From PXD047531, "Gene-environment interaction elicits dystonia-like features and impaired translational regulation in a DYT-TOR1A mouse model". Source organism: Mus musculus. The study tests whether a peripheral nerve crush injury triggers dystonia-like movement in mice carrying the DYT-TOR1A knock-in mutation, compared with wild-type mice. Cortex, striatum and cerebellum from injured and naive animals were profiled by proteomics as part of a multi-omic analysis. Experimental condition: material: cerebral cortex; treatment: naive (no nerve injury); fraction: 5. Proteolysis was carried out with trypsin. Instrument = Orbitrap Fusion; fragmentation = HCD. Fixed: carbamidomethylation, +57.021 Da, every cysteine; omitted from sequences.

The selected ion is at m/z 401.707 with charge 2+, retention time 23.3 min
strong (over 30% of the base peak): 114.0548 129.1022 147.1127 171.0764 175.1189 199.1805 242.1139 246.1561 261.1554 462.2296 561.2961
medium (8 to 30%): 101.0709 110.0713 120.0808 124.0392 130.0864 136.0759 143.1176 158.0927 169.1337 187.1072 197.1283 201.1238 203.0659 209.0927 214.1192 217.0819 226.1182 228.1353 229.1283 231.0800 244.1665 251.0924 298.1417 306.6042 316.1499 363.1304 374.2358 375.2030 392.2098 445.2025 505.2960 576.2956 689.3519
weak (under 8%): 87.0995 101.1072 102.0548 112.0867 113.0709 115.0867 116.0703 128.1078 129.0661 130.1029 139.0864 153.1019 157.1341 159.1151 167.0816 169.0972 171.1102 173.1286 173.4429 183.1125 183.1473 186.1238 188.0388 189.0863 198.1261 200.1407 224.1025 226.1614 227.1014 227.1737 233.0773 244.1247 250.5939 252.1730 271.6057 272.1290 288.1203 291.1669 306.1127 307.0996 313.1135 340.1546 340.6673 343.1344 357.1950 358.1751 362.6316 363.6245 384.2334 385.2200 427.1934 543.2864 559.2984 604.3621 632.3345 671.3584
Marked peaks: int. GA-CO 101.07 | E immonium 102.05 | R-NH3 immonium 112.09 | b1+ 114.05 | int. GA 129.07 | y1-NH3+ 158.09 | int. VS-H2O 169.10 | b2+ 171.08 | y1+ 175.12 | int. VS 187.11 | int. SE-CO 189.09 | a3+ 214.12 | int. SE 217.08 | b3-H2O+ 224.10 | int. GAV 228.14 | y2-NH3+ 229.13 | b3+ 242.11 | y2+ 246.16 | int. SEA 288.12 | int. VSE-H2O 298.14 | int. VSE 316.15 | y3-NH3+ 358.18 | y3+ 375.20 | y4-NH3+ 445.20 | y4+ 462.23 | y5-H2O+ 543.29 | y5+ 561.30 | y6+ 632.33 | y7+ 689.35
Best candidate: (+42.01)-AGAVSEAR
ID confidence: firm, 99%
Mods: acetylation on the N-terminus
Chemical formula: C32H55N11O13
Theoretical neutral mass: 801.3981 Da
Backbone bonds with an ion: 7 of 7
Protein match: Vacuolar protein sorting-associated protein 37B (Vps37b, Q8R0J7)
Species: Mus musculus